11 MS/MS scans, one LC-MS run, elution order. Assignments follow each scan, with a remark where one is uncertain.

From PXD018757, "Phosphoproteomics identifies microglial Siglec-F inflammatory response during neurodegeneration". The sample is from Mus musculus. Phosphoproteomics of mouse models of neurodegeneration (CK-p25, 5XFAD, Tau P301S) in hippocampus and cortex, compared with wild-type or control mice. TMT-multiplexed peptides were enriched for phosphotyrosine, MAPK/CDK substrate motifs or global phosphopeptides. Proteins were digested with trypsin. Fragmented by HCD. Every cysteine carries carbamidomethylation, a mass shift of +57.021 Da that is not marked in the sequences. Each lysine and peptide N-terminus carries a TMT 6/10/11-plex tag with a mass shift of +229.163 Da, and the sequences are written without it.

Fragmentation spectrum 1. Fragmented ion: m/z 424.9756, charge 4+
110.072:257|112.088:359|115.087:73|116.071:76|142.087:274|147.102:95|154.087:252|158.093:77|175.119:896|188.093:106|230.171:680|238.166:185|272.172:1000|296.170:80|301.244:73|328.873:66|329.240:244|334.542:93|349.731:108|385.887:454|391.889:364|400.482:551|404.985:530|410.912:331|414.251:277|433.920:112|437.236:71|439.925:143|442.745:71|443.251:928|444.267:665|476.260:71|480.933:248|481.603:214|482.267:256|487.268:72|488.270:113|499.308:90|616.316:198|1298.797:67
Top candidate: VDGDREKS[Phospho]PR (prob. 99%)
Cleavages seen: 5 of 9
From protein: E3 ubiquitin-protein ligase RBBP6 (Rbbp6, P97868)
Precursor neutral mass: 1695.873 Da
Order not fixed by the main ion series: G3-D4, R5-S8
Peaks accounted for: {"272.17": "y2", "175.12": "y1", "230.17": "tag ion", "444.27": "b2", "400.48": "parent-H3PO4++++", "112.09": "imm R-NH3", "414.25": "y5-H3PO4++", "329.24": "b1", "616.32": "b4", "349.73": "y4-H3PO4++", "158.09": "y1-NH3", "301.24": "a1"}

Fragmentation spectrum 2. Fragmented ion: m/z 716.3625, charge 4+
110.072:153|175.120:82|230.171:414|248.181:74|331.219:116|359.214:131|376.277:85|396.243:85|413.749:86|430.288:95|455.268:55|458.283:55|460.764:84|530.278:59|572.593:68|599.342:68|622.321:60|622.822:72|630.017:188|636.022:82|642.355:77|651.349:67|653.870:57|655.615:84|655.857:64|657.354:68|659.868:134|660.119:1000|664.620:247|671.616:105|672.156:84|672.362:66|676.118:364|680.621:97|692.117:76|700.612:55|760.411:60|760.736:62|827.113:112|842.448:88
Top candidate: EVAM[Oxidation]T[Phospho]EHKM[Oxidation]SVEEVCRK (prob. 45%) / EVAM[Oxidation]TEHKM[Oxidation]S[Phospho]VEEVCRK (prob. 45%)
Localization is not certain.
From protein: Sodium/potassium-transporting ATPase subunit alpha-3 (Atp1a3, Q6PIC6)
Precursor neutral mass: 2861.421 Da
Peaks accounted for (first sequence): {"230.17": "tag ion", "110.07": "imm H", "359.21": "b1", "331.22": "a1", "430.29": "a2", "376.28": "y1", "396.24": "y4++", "460.76": "y5++", "458.28": "b2"}

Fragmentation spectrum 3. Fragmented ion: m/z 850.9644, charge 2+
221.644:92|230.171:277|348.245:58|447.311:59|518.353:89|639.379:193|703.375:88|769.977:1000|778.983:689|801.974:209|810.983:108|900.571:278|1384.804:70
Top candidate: TRM[Oxidation]S[Phospho]PATIAAK (prob. 80%) / T[Phospho]RM[Oxidation]SPATIAAK (prob. 10%)
Localization is not certain.
From protein: Protein MTSS 2 (Mtss2, Q6P9S0)
Precursor neutral mass: 1699.914 Da
Peaks accounted for (first sequence): {"900.57": "y7", "230.17": "tag ion", "801.97": "parent-H3PO4++", "518.35": "y3", "703.38": "b4-H3PO4", "447.31": "y2"}

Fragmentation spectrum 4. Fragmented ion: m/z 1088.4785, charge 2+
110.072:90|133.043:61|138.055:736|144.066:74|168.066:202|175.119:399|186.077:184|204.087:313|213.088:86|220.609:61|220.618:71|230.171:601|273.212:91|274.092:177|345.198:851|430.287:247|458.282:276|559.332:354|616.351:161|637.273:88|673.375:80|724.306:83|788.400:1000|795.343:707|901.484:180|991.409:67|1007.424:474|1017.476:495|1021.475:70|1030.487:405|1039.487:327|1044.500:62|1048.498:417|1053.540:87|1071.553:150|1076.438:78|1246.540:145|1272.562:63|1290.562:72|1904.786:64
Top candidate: DLTGGDLTS[Phospho]PDASASSCGR (prob. 95%)
Cleavages seen: 12 of 18
From protein: Neurabin-1 (Ppp1r9a, H3BJD6)
Precursor neutral mass: 2174.942 Da
Order not fixed by the main ion series: T8-S9, P10-D11, A14-G18
Peaks accounted for: {"788.40": "b6", "345.20": "b1", "795.34": "y8", "230.17": "tag ion", "1007.42": "y10", "175.12": "y1", "559.33": "b3", "1039.49": "parent-H3PO4++", "458.28": "b2", "430.29": "a2", "901.48": "b7", "616.35": "b4", "1071.55": "b9-H3PO4", "637.27": "y6", "213.09": "PD internal", "724.31": "y7", "673.38": "b5", "1076.44": "y11-H3PO4", "133.04": "imm C(cam)"}

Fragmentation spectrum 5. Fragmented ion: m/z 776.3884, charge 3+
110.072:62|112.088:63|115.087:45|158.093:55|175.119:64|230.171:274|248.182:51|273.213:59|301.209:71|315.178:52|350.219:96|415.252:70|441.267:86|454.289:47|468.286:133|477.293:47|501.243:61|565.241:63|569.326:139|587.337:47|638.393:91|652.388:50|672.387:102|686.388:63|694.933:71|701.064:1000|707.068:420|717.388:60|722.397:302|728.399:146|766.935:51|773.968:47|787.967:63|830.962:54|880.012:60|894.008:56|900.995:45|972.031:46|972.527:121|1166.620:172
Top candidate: AAS[Phospho]GAPLRPATVLGTM[Oxidation]EM[Oxidation]GR (prob. 80%) / AASGAPLRPAT[Phospho]VLGTM[Oxidation]EM[Oxidation]GR (prob. 10%)
Localization is not certain.
From protein: Aflatoxin B1 aldehyde reductase member 2 (Akr7a2, Q8CG76)
Precursor neutral mass: 2326.143 Da
Peaks accounted for (first sequence): {"230.17": "tag ion", "569.33": "b5-H3PO4", "468.29": "b8-H3PO4++", "441.27": "b3-H3PO4", "301.21": "b1", "175.12": "y1", "112.09": "imm R-NH3", "787.97": "b15-H3PO4++", "273.21": "a1", "158.09": "y1-NH3", "315.18": "y3-CH4SO", "652.39": "b12-H3PO4++"}

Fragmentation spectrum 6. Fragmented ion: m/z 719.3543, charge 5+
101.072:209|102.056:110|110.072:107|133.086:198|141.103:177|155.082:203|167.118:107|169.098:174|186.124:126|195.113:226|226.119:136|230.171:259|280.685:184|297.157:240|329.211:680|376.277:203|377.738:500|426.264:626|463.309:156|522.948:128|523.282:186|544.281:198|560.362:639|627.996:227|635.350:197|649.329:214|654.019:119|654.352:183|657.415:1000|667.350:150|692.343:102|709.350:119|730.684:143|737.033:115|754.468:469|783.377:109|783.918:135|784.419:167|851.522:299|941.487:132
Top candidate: M[Oxidation]GRFPVREDLS[Phospho]DVTDEDTGPAQPPPPSK (prob. 40%) / M[Oxidation]GRFPVREDLSDVT[Phospho]DEDTGPAQPPPPSK (prob. 25%) / M[Oxidation]GRFPVREDLSDVTDEDT[Phospho]GPAQPPPPSK (prob. 25%)
Localization is not certain.
From protein: Rab-like protein 6 (Rabl6, Q5U3K5)
Precursor neutral mass: 3591.735 Da
Peaks accounted for (first sequence): {"657.42": "y4", "329.21": "y4++", "560.36": "y3", "426.26": "y6++", "377.74": "y5++", "754.47": "y5", "851.52": "y6", "230.17": "tag ion", "297.16": "PAQ internal", "195.11": "PP internal", "101.07": "imm Q", "155.08": "GP internal", "376.28": "y1", "280.69": "y3++", "141.10": "PA-CO internal", "169.10": "PA internal", "463.31": "y2", "667.35": "b9++", "226.12": "QP internal", "102.06": "imm E", "167.12": "PP-CO internal"}

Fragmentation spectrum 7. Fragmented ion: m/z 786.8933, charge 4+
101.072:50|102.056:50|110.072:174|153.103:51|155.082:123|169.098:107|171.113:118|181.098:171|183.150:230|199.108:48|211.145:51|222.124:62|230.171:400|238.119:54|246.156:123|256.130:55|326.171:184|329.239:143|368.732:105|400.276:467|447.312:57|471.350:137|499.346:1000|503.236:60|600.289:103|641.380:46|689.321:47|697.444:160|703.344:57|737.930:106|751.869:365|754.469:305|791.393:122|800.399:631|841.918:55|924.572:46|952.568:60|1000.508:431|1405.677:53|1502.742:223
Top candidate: VAVPTGPTPLDST[Phospho]PPGGGPHPLTGQEEAR (prob. 80%) / VAVPTGPTPLDS[Phospho]TPPGGGPHPLTGQEEAR (prob. 10%)
Localization is not certain.
From protein: Ubiquitin carboxyl-terminal hydrolase 19 (Usp19, Q3UJD6)
Precursor neutral mass: 3143.544 Da
Peaks accounted for (first sequence): {"499.35": "b3", "800.40": "y16++", "400.28": "b2", "1000.51": "y9", "230.17": "tag ion", "751.87": "y15++", "754.47": "b6", "183.15": "PL-CO internal", "1502.74": "y15", "326.17": "PLD internal", "110.07": "imm H", "181.10": "PT-H2O internal", "697.44": "b5", "329.24": "b1", "471.35": "a3", "155.08": "GP internal", "246.16": "y2", "791.39": "y16-H2O++", "171.11": "AV internal", "503.24": "PGGGPH internal", "952.57": "b8", "703.34": "y14++", "256.13": "PTG internal", "841.92": "y17-H3PO4++", "238.12": "PTG-H2O internal", "1405.68": "y14", "211.15": "PL internal", "102.06": "imm E", "101.07": "imm Q", "199.11": "PT internal", "689.32": "y6", "924.57": "a8"}

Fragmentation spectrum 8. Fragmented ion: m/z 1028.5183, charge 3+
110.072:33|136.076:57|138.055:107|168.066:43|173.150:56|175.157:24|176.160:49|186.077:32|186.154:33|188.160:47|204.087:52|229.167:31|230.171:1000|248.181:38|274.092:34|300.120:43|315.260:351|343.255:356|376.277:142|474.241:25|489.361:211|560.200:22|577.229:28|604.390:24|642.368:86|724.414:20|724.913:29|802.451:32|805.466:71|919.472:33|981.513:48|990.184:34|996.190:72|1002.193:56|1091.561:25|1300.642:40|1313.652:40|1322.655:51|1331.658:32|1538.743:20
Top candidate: IPSDYNLGNYGDKTS[Phospho]DNSDIK (prob. 50%) / IPSDYNLGNYGDKT[Phospho]SDNSDIK (prob. 35%)
Localization is not certain.
From protein: Leucine-rich repeat-containing protein 7 (Lrrc7, Q80TE7)
Precursor neutral mass: 3082.533 Da
Peaks accounted for (first sequence): {"230.17": "tag ion", "343.26": "b1", "315.26": "a1", "489.36": "y2", "376.28": "y1", "642.37": "b4", "805.47": "y5", "136.08": "imm Y", "300.12": "PSD internal", "919.47": "b6", "724.91": "y9-H3PO4++ M+1", "577.23": "PSDYN internal", "604.39": "y3", "724.41": "y9-H3PO4++", "1538.74": "b12"}

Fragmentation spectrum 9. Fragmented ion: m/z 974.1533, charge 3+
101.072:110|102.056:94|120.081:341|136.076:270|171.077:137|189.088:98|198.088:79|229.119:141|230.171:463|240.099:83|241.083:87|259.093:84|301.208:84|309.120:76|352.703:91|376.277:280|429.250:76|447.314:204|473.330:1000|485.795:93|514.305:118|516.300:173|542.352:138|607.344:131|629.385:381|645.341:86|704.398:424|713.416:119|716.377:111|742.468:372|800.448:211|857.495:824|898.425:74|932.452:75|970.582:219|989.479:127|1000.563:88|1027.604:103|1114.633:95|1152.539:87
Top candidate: AQSLIDLGSSSSTSSTASLSGNS[Phospho]PK (prob. 90%)
Cleavages seen: 11 of 24
Precursor neutral mass: 2919.438 Da
Order not fixed by the main ion series: Q2-S3, S10-L19, S20-S23
Peaks accounted for: {"473.33": "y2", "857.50": "b6", "230.17": "tag ion", "629.39": "b4", "742.47": "b5", "376.28": "y1", "970.58": "b7", "800.45": "y6-H3PO4", "516.30": "b3", "229.12": "ID internal", "542.35": "y3-H3PO4", "171.08": "ST-H2O internal", "713.42": "y5-H3PO4", "101.07": "imm Q", "1027.60": "b8", "189.09": "ST internal", "1114.63": "b9", "1000.56": "y8-H3PO4", "301.21": "b1", "898.43": "y6"}

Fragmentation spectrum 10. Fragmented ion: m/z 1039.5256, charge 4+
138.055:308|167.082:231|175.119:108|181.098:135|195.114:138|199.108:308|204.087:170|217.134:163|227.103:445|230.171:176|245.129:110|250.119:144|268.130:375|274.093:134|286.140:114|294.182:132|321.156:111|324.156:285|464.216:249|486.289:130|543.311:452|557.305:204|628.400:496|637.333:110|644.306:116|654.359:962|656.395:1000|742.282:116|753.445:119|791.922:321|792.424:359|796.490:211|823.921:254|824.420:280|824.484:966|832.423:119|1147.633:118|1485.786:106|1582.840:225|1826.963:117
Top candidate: AGQGIPAPPEAS[Phospho]PTAVPEPSTPFPPVLASGM[Oxidation]SHPPPTSR (prob. 35%) / AGQGIPAPPEASPTAVPEPST[Phospho]PFPPVLASGM[Oxidation]SHPPPTSR (prob. 30%) / AGQGIPAPPEASPTAVPEPS[Phospho]TPFPPVLASGM[Oxidation]SHPPPTSR (prob. 10%)
Localization is not certain.
Precursor neutral mass: 4154.073 Da
Peaks accounted for (first sequence): {"656.40": "b5", "824.48": "b7", "654.36": "y6", "628.40": "a5", "543.31": "b4", "227.10": "PE internal", "268.13": "PST-H2O internal", "792.42": "y16-CH4SO++ M+1", "791.92": "y16-CH4SO++", "199.11": "PT internal", "324.16": "PPE internal", "824.42": "y16++ M+1", "823.92": "y16++", "1582.84": "y16-CH4SO", "796.49": "a7", "557.31": "y5", "230.17": "tag ion", "217.13": "PF-CO internal", "195.11": "PP internal", "181.10": "PT-H2O internal", "294.18": "PPV internal", "486.29": "b3", "753.45": "b6", "1147.63": "b10", "1826.96": "y18-CH4SO", "286.14": "PST internal", "245.13": "PF internal", "637.33": "y6-NH3", "175.12": "y1", "1485.79": "b14-H3PO4"}

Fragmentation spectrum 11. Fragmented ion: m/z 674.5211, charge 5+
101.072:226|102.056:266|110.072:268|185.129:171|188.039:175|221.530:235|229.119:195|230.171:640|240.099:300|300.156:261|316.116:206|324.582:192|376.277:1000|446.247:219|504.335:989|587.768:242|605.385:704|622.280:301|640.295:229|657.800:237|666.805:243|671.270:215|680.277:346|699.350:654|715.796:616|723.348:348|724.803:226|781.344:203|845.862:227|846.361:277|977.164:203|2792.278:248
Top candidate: SEPSS[Phospho]PDHGSSAIEQDLAALDAEM[Oxidation]TQK (prob. 60%) / SEPS[Phospho]SPDHGSSAIEQDLAALDAEM[Oxidation]TQK (prob. 25%)
Localization is not certain.
Precursor neutral mass: 3367.569 Da
Peaks accounted for (first sequence): {"376.28": "y1", "504.34": "y2", "605.39": "y3", "699.35": "b5-H3PO4", "230.17": "tag ion", "715.80": "b12-H2O++", "680.28": "b11-H2O++", "846.36": "b14++ M+1", "110.07": "imm H", "102.06": "imm E", "300.16": "DLA internal", "640.30": "b11-H3PO4++", "845.86": "b14++", "101.07": "imm Q", "724.80": "b12++", "446.25": "b2", "316.12": "DAE internal", "781.34": "b13++", "229.12": "DL internal", "185.13": "AI internal"}